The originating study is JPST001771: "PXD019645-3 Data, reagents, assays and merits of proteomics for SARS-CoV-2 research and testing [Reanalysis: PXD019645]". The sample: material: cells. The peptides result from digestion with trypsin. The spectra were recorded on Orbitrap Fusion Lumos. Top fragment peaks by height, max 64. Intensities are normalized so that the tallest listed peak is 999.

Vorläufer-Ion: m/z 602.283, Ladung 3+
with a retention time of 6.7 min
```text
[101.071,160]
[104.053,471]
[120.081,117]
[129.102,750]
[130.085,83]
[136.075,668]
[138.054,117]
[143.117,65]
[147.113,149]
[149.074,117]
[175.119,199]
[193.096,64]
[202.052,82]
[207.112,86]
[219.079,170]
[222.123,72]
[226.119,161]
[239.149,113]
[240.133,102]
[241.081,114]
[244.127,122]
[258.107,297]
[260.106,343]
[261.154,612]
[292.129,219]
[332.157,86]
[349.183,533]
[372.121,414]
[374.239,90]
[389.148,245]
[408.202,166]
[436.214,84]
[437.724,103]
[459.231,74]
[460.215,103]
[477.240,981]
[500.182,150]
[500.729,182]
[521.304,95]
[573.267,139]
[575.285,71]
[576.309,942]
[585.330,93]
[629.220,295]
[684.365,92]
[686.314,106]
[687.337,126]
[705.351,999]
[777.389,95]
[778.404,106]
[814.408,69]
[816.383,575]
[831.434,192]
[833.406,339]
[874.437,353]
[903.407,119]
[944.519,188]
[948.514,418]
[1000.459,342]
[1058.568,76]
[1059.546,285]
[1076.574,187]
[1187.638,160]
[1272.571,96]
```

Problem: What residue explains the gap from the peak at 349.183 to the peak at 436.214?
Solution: The match is serine (S): gap 87.031, residue mass 87.032.

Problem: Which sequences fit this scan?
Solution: GAYAGITGNPSGWHSSSR
Conf.: 0.99

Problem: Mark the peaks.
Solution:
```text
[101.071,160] a_2
[104.053,471] n/a
[120.081,117] n/a
[129.102,750] n/a
[130.085,83] n/a
[136.075,668] imm(Y)
[138.054,117] n/a
[143.117,65] n/a
[147.113,149] n/a
[149.074,117] n/a
[175.119,199] y_1
[193.096,64] n/a
[202.052,82] n/a
[207.112,86] n/a
[219.079,170] n/a
[222.123,72] n/a
[226.119,161] n/a
[239.149,113] n/a
[240.133,102] n/a
[241.081,114] n/a
[244.127,122] n/a
[258.107,297] n/a
[260.106,343] n/a
[261.154,612] n/a
[292.129,219] b_3
[332.157,86] y_3-NH3
[349.183,533] y_3
[372.121,414] n/a
[374.239,90] n/a
[389.148,245] n/a
[408.202,166] n/a
[436.214,84] y_4
[437.724,103] n/a
[459.231,74] n/a
[460.215,103] n/a
[477.240,981] n/a
[500.182,150] n/a
[500.729,182] y_9^2
[521.304,95] n/a
[573.267,139] y_5
[575.285,71] n/a
[576.309,942] n/a
[585.330,93] n/a
[629.220,295] n/a
[684.365,92] n/a
[686.314,106] n/a
[687.337,126] n/a
[705.351,999] n/a
[777.389,95] n/a
[778.404,106] n/a
[814.408,69] n/a
[816.383,575] n/a
[831.434,192] n/a
[833.406,339] n/a
[874.437,353] n/a
[903.407,119] y_8
[944.519,188] n/a
[948.514,418] n/a
[1000.459,342] y_9
[1058.568,76] n/a
[1059.546,285] n/a
[1076.574,187] n/a
[1187.638,160] n/a
[1272.571,96] y_12
```

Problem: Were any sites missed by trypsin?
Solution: No missed sites.

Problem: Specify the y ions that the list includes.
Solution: y1, y3, y4, y5, y8, y9 and y12.